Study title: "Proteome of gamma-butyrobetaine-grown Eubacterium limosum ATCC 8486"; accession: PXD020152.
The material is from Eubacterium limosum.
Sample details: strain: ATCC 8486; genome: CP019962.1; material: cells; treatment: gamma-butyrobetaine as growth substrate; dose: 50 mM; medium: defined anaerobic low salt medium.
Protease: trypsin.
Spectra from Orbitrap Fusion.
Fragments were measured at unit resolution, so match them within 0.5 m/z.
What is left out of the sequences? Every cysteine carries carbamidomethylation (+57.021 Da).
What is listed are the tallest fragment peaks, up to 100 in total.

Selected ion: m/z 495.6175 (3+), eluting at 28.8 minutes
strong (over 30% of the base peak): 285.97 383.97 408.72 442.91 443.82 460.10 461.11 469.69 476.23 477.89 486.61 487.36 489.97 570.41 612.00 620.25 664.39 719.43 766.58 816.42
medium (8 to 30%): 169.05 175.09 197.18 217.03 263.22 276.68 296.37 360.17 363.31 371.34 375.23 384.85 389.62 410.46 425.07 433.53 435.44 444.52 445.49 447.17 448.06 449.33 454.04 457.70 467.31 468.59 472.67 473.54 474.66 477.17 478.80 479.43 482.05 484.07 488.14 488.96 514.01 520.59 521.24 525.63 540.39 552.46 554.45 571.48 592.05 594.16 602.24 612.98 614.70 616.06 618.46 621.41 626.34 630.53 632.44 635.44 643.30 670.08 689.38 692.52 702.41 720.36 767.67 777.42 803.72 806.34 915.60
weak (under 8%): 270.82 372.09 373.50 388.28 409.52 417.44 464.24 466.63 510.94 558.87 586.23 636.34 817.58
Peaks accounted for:
612.00: y(11) 2+
570.41: y(5)
383.97: y(7) 2+
766.58: y(7)
408.72: b(7) 2+
719.43: b(6)
285.97: y(5) 2+
620.25: b(5)
816.42: b(7)
670.08: b(12) 2+
767.67: y(7) M+1
552.46: y(5)-H2O
571.48: y(5) M+1
263.22: b(2)
720.36: b(6) M+1
602.24: b(5)-H2O
433.53: y(8) 2+
554.45: y(10) 2+
360.17: b(3)-H2O or b(6) 2+
817.58: b(7) M+1
Best match: FDDEIVPVPVKVK
How sure: confident
PTMs: none | Calculated monoisotopic mass: 1483.8286 Da | Precursor error: +1.4 ppm | Explained intensity: 33% | Taxon: Eubacterium limosum